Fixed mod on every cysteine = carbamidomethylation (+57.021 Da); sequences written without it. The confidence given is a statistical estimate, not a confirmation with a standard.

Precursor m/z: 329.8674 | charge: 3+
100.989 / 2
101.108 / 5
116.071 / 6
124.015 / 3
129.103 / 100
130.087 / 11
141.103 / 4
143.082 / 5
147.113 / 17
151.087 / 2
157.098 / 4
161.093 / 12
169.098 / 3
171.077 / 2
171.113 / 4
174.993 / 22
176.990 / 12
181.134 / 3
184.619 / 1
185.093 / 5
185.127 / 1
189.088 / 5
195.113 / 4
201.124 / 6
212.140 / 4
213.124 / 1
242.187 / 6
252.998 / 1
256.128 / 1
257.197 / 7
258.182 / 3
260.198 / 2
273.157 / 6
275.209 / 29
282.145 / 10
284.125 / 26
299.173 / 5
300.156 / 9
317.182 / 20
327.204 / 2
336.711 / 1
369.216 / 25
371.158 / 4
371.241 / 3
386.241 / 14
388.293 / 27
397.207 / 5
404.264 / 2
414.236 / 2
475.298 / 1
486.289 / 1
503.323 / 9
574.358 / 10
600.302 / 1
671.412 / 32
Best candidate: KTSPADIKK
Probability: 0.99
Elemental formula: C43H78N12O14; Theoretical neutral mass: 986.5760 Da; Error: +4.4 ppm; Explained intensity: 68%; Bonds covered: 6 of 8; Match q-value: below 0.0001; Protein match: Alcohol dehydrogenase iron-type/glycerol dehydrogenase GldA domain-containing protein (HMPREF9195_01532, A0AA87TG55); Protein positions: 363-371
Peak annotations: {"y1-H2O+": 129.10, "y6+": 671.41, "y2+": 275.21, "y3+": 388.29, "internal PAD": 284.13, "b3+": 317.18, "y1+": 147.11, "a4+": 386.24, "y1-NH3+": 130.09, "y5+": 574.36, "b3-NH3+": 300.16, "y4+": 503.32, "y2-H2O+": 257.20, "b3-H2O+": 299.17, "b4-NH3+": 397.21, "a1+": 101.11, "b2-H2O+": 212.14, "internal SPAD": 371.16, "y2-NH3+": 258.18, "y6-H2O++": 327.20, "b4+": 414.24, "b6+": 600.30, "internal SPA": 256.13, "b2-NH3+": 213.12}

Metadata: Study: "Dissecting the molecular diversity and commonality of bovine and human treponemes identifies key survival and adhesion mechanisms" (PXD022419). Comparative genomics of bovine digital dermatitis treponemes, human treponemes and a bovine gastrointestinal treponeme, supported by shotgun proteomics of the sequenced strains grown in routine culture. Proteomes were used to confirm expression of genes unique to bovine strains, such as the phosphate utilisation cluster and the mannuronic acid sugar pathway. The digesting enzyme was trypsin. Acquisition instrument: Q Exactive.